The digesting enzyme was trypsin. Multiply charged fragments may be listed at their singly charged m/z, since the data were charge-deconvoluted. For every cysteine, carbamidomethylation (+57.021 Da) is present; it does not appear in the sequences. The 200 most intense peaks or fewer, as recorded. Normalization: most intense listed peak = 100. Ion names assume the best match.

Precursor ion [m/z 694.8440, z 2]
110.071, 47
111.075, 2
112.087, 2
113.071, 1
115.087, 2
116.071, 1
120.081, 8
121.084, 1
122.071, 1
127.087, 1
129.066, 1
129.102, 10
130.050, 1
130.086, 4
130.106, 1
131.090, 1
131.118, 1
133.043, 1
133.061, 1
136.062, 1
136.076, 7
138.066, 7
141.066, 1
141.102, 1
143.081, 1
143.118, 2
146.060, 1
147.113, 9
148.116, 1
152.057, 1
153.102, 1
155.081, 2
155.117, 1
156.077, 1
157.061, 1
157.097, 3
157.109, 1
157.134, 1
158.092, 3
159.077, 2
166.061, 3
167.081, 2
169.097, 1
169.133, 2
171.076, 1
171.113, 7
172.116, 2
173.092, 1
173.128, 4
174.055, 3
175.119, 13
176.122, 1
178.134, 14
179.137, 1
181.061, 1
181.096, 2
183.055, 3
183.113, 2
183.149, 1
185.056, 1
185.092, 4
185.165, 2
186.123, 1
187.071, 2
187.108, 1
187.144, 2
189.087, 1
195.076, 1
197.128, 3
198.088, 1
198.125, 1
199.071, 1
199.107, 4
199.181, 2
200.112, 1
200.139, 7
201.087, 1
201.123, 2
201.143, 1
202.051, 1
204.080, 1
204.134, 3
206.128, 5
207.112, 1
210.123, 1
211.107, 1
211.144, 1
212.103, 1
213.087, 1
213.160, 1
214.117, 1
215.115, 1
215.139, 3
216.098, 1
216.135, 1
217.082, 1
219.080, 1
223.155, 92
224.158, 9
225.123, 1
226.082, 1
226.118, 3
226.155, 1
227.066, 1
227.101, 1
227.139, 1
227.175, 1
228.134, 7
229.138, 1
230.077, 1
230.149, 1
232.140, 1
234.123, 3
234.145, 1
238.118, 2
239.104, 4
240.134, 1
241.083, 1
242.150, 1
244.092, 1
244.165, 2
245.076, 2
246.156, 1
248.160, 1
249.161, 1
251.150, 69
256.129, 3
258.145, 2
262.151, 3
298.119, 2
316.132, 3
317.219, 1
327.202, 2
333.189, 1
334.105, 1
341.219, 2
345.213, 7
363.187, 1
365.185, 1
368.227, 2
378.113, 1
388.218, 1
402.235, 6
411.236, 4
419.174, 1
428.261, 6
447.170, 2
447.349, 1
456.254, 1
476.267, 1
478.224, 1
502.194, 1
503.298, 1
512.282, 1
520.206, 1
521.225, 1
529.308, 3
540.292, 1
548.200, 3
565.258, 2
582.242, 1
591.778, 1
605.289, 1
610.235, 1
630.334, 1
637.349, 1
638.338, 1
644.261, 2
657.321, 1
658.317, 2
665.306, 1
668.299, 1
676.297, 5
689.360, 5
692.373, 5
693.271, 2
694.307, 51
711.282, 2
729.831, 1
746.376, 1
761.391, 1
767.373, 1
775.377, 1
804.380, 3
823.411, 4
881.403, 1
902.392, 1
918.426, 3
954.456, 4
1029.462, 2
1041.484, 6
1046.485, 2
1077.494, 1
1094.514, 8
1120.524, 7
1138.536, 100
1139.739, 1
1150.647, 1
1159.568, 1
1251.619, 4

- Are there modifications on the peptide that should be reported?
  None to report.

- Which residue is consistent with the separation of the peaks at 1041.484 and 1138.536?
  A difference of 97.052 is observed; it matches proline (P), residue mass 97.053.

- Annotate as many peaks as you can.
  [(1138.536, "y(10)"), (223.155, "a(2)"), (251.150, "b(2)"), (110.071, "imm(H)"), (175.119, "y(1)"), (129.102, "int VG-CO"), (224.158, "a(2) M+1"), (171.113, "int TP-CO"), (136.076, "imm(Y)"), (1120.524, "y(10)-H2O"), (428.261, "y(4)"), (1041.484, "y(9)"), (692.373, "y(6)"), (411.236, "y(4)-NH3"), (185.092, "int PS"), (954.456, "y(8)"), (823.411, "y(7)"), (1251.619, "y(11)"), (199.107, "int TP"), (316.132, "int PSM"), (529.308, "y(5)"), (157.097, "int VG"), (197.128, "int PV"), (158.092, "y(1)-NH3"), (169.133, "int PV-CO"), (167.081, "int PS-H2O"), (111.075, "imm(H) M+1"), (112.087, "imm(R-NH3)"), (447.170, "int PSMM"), (172.116, "int TP-CO M+1"), (181.096, "int TP-H2O"), (711.282, "int PSMMYT"), (183.149, "int LP-CO"), (232.140, "y(2)"), (130.106, "int VG-CO M+1"), (200.112, "int TP M+1"), (610.235, "int PSMMY"), (211.144, "int LP"), (215.115, "y(2)-NH3"), (176.122, "y(1) M+1"), (157.109, "y(1)-H2O"), (219.080, "int SM"), (512.282, "y(5)-NH3")]

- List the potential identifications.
  HLPSMMYTPVGR (secure)